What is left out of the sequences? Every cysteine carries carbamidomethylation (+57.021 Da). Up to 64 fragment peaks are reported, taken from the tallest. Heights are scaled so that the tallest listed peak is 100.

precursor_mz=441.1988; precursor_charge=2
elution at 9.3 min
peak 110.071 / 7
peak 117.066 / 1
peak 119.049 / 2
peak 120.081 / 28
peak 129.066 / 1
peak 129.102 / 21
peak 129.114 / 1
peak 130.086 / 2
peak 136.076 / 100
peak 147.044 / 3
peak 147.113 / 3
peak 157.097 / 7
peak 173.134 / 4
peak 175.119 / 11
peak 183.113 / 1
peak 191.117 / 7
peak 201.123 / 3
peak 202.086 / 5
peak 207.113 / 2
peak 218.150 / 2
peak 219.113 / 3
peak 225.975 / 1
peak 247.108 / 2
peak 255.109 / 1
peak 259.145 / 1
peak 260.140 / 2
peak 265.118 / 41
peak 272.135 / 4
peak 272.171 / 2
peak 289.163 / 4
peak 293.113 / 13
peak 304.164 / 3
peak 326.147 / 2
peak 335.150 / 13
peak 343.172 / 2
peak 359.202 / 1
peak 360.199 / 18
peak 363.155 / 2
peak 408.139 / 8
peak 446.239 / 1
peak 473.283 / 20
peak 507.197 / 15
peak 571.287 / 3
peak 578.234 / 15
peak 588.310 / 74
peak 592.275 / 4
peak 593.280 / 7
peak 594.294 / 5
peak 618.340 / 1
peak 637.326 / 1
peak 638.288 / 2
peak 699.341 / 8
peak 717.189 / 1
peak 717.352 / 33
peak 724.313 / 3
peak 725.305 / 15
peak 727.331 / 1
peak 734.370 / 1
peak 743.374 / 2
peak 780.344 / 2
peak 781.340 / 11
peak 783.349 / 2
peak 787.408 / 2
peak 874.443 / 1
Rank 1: GVFAGDCR (99%)
Formula: C36H56N12O12S
Calculated monoisotopic mass: 880.3861 Da
Share of listed intensity explained: 23%
Precursor neutral mass: 880.383 Da
Peak labels:
175.119 y1
335.150 y2
507.197 y4
578.234 y5
725.305 y6
363.155 y6(2+)
157.097 b2
304.164 b3
129.102 a2
120.081 Imm-F
129.114 Imm-R

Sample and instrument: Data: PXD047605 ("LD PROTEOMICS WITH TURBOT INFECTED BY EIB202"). Sample: Scophthalmus maximus. Recorded for this sample: material: liver lipid droplets; time: 48 hours post-injection; treatment: PBS injection (control). Proteins were digested with trypsin. MS instrument: Q Exactive HF | fragmentation: HCD.